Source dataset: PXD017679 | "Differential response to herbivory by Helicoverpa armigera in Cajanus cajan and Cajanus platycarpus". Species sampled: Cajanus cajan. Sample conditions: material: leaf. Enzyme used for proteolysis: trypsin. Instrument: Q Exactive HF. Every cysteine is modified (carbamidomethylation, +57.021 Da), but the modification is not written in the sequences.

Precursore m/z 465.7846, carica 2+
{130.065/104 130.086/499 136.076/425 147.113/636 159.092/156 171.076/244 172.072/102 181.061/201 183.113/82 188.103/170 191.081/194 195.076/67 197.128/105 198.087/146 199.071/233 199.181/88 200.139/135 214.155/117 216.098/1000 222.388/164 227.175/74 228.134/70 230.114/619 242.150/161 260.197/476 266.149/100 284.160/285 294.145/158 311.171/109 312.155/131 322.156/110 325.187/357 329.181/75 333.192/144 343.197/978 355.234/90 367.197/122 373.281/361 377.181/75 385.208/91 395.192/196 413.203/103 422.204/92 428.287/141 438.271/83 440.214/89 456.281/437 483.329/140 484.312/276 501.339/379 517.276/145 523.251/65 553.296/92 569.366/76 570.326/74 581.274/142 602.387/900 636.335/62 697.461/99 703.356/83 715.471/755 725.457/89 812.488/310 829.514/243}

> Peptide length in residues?
It contains 8 residues.

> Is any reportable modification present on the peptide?
None to report.

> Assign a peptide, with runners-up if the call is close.
TNLTQLIK
Probability: 99%

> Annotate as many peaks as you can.
216.098 b(2)
343.197 int(LTQ)
602.387 y(5)
715.471 y(6)
147.113 y(1)
230.114 int(TQ)
130.086 y(1)-NH3
260.197 y(2)
456.281 int(LTQL)
501.339 y(4)
373.281 y(3)
325.187 int(LTQ-H2O)
812.488 y(7)-NH3
484.312 y(4)-NH3
829.514 y(7)
199.071 b(2)-NH3
188.103 a(2)
242.150 int(QL)
198.087 b(2)-H2O
483.329 y(4)-H2O
200.139 int(NL-CO)
312.155 b(3)-NH3
214.155 int(QL-CO)
311.171 b(3)-H2O
413.203 b(4)-NH3
697.461 y(6)-H2O
355.234 int(QLI)
199.181 int(LI-CO)
329.181 b(3)
227.175 int(LI)
228.134 int(NL)

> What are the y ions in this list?
y1, y2, y3, y4, y5, y6 and y7.

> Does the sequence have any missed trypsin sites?
There are none.